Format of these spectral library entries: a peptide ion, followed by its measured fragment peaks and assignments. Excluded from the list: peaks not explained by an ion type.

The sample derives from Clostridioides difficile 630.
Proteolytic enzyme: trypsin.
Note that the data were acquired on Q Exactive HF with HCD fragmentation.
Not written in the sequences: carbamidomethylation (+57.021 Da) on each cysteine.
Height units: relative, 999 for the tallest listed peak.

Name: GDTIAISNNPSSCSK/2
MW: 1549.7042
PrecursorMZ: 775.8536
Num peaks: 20
129.1026 999 y1-H2O
130.0867 44 y1-NH3
147.1132 72 y1
217.1183 207 y2-NH3
256.0927 109 b3-H2O
274.1031 148 b3
369.1765 64 b4-H2O
394.1761 36 y3
430.2319 42 a5
440.2124 78 b5-H2O
458.2245 77 b5
481.2089 42 y4
665.2932 247 y6
779.3365 61 y7
893.3857 85 y8
963.3829 36 y9-NH3
980.4126 312 y9
1093.4952 188 y10
1147.5106 37 y11-NH3
1164.5316 198 y11
Posterior probability: 0.90

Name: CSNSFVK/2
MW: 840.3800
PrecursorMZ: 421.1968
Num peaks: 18
120.0813 214 imm. F
129.1026 999 y1-H2O
130.0867 495 y1-NH3
133.0433 377 a1
147.1131 721 y1
202.0828 69 internal SN
220.0753 184 a2
235.1082 71 internal SF
246.1820 217 y2
248.0688 78 b2
349.1510 111 internal NSF
393.2509 90 y3
431.1376 76 b4-H2O
449.1477 60 b4
480.2837 155 y4
577.3004 79 y5-NH3
594.3277 174 y5
681.3561 278 y6
Posterior probability: 0.99

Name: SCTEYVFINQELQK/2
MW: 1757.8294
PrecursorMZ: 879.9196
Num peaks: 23
120.0812 212 imm. F
129.1023 211 y1-H2O
136.0762 351 imm. Y
147.1133 194 y1
231.0977 109 internal TE
240.0988 85 internal QE-H2O
243.1093 79 internal NQ
248.0700 392 b2
258.1092 265 internal QE
258.1426 142 y2-NH3
275.1696 79 y2
331.1079 114 b3-H2O
349.1192 82 b3
388.2560 221 y3
394.1632 83 internal TEY
460.1494 269 b4-H2O
478.1628 107 b4
759.4046 536 y6
872.4786 307 y7
1019.5530 999 y8
1118.6282 443 y9
1281.6877 272 y10
1511.7598 83 y12
Posterior probability: 0.99

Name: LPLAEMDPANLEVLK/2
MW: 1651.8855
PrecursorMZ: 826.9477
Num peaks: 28
129.1025 188 y1-H2O
147.1127 166 y1
183.1494 724 a2
211.1443 835 b2
260.1977 182 y2
282.1808 405 internal PLA
283.1403 106 internal PAN
324.2298 184 b3
359.2666 82 y3
367.2740 123 a4
395.2636 188 b4
411.2238 271 internal PLAE
488.3087 98 y4
524.3126 144 b5
542.2666 86 internal PLAEM
601.3945 77 y5
624.3328 127 internal PANLEV
655.3517 81 b6
657.2948 197 internal PLAEMD
770.3886 332 b7
883.5239 999 y8
998.5533 307 y9
1052.5146 132 b10
1129.5925 300 y10
1258.6375 276 y11
1294.6438 73 b12
1329.6718 427 y12
1442.7620 174 y13
Posterior probability: 0.98